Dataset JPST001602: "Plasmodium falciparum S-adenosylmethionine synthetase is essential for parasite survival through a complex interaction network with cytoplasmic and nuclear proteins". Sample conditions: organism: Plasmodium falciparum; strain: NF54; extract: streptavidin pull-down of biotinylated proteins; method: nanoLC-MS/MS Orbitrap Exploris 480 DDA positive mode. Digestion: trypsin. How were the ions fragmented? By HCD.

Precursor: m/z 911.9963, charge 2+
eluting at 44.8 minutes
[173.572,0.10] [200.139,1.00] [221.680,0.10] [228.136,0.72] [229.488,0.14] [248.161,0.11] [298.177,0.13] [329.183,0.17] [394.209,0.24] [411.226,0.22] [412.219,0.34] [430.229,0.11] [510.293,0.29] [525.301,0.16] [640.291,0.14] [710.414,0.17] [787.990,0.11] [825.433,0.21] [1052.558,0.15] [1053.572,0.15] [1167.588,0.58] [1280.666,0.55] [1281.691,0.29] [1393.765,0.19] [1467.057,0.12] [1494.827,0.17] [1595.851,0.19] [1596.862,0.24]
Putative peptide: NITTLIDNIDSIVYTK (prob. 99%)
Modified residues: none; Chemical formula: C81H135N19O28; Calculated mass: 1821.9724 Da; Error: +3.1 ppm; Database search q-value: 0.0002; Observed mass: 1821.978 Da
Fragment annotation: 200.139 = a2; 228.136 = b2; 248.161 = y2; 329.183 = b3; 411.226 = y3; 412.219 = b4-H2O; 430.229 = b4; 510.293 = y4; 525.301 = b5-H2O; 710.414 = y6; 825.433 = y7; 1052.558 = y9; 1167.588 = y10; 1280.666 = y11; 1393.765 = y12; 1494.827 = y13; 1595.851 = y14; 1596.862 = y14+i